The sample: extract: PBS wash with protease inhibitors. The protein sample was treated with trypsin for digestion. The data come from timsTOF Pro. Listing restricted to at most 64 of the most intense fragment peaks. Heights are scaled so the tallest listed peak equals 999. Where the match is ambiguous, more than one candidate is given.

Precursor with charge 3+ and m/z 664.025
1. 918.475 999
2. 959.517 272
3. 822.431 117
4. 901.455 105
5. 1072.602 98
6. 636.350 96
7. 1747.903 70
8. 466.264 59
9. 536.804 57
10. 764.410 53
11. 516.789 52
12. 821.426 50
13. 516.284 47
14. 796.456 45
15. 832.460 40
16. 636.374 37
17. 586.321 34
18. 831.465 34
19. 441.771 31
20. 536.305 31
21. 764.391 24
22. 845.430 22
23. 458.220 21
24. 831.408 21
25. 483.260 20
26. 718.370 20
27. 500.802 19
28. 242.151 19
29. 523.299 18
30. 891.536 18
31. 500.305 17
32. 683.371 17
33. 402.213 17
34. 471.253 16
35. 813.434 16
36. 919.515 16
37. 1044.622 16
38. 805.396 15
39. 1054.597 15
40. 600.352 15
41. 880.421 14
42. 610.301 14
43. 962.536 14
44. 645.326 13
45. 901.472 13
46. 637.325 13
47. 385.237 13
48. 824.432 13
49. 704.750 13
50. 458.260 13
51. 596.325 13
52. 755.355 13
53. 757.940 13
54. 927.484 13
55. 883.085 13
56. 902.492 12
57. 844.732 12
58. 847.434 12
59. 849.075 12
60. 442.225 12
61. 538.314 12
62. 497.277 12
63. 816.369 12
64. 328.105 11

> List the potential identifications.
IQTDKPIYIPGQTVNFR
Chance of being right: 99%

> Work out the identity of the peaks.
y8: 918.475
b8: 959.517
y8-NH3: 901.455
b9: 1072.602
y5: 636.350
b9²⁺: 536.804
y6: 764.410
y9²⁺ isotope: 516.789
y7: 821.426
y9²⁺: 516.284
b7: 796.456
b5: 586.321
b4: 458.220
b2: 242.151
b6: 683.371
y7-H2O²⁺: 402.213
b8-H2O²⁺: 471.253
b9-H2O: 1054.597

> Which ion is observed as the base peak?
Peak at m/z 918.475, assigned y8: the last 8 residues (PGQTVNFR), charge 1+.

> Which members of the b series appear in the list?
b2, b4, b5, b6, b7, b8 and b9.